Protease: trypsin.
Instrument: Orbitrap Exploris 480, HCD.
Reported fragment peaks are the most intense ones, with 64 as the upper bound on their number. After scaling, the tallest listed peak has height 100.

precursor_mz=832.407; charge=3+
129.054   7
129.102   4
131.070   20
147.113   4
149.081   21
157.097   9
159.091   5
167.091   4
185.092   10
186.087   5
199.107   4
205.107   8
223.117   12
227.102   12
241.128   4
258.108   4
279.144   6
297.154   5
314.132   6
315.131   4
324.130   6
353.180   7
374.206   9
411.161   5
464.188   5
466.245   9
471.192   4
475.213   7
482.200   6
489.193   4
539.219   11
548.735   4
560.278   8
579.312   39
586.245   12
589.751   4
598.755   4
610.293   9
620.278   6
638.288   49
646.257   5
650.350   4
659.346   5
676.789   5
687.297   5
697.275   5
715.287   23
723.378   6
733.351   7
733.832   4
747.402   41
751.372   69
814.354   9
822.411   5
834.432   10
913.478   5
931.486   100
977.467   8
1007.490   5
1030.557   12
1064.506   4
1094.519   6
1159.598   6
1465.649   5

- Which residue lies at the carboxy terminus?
  K (lysine).

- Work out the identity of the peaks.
  147.113 = y1 +K | 579.312 = y5 | 650.350 = y6 +A | 747.402 = y7 +P | 374.206 = y7(2+) | 834.432 = y8 +S | 931.486 = y9 +P | 466.245 = y9(2+) | 1030.557 = y10 +V | 1159.598 = y11 +E | 324.130 = b3 +ADH | 411.161 = b4 +S | 482.200 = b5 +A | 539.219 = b6 +G | 638.288 = b7 +V | 751.372 = b8 +I | 977.467 = b10 +PE | 1064.506 = b11 +S | 1465.649 = b15 | 129.102 = y1-18 | 913.478 = y9-18 | 464.188 = b5-18 | 620.278 = b7-18 | 610.293 = a7 | 723.378 = a8 | 157.097 = int. GV | 185.092 = int. PS | 186.087 = int. GQ | 199.107 = int. PE-28 | 227.102 = int. PE | 258.108 = int. QE | 314.132 = int. PES | 315.131 = int. GQE | 353.180 = int. PSPA | 586.245 = int. PESSGQ

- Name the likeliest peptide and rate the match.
  1. ADHSAGVIPESSGQEVPSPAPSFTK | near certain

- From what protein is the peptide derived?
  DUF676 domain-containing protein (AXG93_1520s1230, A0A176VGA8), residues 73 to 97 (other genes whose proteins hold it: 1).

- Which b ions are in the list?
  b3, b4, b5, b6, b7, b8, b10, b11 and b15.